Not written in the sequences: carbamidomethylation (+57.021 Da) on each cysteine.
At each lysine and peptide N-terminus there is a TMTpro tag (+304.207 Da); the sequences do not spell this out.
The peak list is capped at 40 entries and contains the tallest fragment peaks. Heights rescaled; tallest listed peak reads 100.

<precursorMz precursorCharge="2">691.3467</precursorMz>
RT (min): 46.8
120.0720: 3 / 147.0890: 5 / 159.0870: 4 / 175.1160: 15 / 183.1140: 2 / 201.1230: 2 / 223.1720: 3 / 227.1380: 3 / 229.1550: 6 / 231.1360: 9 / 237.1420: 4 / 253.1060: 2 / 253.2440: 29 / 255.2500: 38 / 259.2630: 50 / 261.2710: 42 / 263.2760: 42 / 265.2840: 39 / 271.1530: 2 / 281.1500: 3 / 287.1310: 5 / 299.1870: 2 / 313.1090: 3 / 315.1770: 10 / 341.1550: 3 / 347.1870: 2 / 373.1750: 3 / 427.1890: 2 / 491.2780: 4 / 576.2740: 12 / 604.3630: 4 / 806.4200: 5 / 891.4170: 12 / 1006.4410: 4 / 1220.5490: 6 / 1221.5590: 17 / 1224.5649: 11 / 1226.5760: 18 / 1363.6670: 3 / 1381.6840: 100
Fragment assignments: 175.1160 -> y1 +R, 576.2740 -> y5, 891.4170 -> y8 +LSD, 1006.4410 -> y9 +D, 491.2780 -> b2 +AD, 604.3630 -> b3 +L, 806.4200 -> b5 +SD, 315.1770 -> y3-H2O, 1381.6840 -> prec
Interpretation: ADLSDNESAR
Assignment confidence: probable, 90%
PTMs: only the fixed ones; Formula: C49[13C]7H93N15[15N]2O23; Monoisotopic mass: 1380.6806 Da; Error: -1.3 ppm; Share of listed intensity explained: 31%; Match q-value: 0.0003; Residues whose order the peaks leave open: S4-D5, N6-A9

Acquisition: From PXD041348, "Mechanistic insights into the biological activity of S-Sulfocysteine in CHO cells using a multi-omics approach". Sample species: Cricetulus griseus. The sample: run type: fraction series; strain: CHO-K1 GS; material: cells; extract: tryptic peptides, high pH reversed-phase fraction; fraction: fraction 1. The enzyme used for digestion was trypsin. The spectra were recorded on timsTOF Pro.